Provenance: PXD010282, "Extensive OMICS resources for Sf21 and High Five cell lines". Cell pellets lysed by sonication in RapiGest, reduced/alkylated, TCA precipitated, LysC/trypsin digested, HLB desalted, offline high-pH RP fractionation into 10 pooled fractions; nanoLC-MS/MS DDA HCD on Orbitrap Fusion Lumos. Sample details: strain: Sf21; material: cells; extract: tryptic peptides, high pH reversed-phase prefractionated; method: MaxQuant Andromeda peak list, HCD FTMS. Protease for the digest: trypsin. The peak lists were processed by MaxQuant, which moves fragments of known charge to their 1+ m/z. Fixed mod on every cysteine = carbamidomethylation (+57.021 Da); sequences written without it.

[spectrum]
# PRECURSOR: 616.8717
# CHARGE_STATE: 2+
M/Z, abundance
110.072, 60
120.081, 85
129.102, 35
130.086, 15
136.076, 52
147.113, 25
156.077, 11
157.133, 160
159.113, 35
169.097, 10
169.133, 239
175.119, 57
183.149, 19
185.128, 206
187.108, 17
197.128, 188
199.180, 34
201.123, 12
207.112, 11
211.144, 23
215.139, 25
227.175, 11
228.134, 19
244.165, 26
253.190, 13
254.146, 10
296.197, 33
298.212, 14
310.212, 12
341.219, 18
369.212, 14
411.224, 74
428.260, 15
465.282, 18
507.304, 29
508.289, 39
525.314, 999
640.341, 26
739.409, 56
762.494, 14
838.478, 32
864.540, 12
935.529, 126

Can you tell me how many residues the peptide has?
Length: 12 residues.

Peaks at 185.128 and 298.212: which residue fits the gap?
The residue mass of leucine or isoleucine (L/I) is 113.084, which matches the gap of 113.084.

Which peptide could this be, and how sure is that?
- ALLPVVDPPGVR, 99%

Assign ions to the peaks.
525.314 is y(5), 169.133 is int(PV-CO), 185.128 is b(2), 197.128 is int(PV), 157.133 is a(2), 935.529 is y(9), 411.224 is int(PVVD), 175.119 is y(1), 739.409 is y(7), 508.289 is y(5)-NH3, 199.180 is int(LL-CO), 296.197 is int(PVV), 838.478 is y(8), 640.341 is y(6), 211.144 is int(LP), 183.149 is int(LP-CO), 428.260 is y(4), 298.212 is b(3), 310.212 is int(LPV), 227.175 is int(LL)

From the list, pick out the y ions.
y1, y4, y5, y6, y7, y8 and y9.

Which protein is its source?
LOW QUALITY PROTEIN: eIF-2-alpha kinase activator GCN1 (LOC118266886, A0A9R0EI93, Spodoptera frugiperda), residues 2133 to 2144; number of other genes with the same peptide: 2.

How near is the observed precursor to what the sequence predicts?
The m/z calculates to 616.8717, so the error is 0.0 ppm.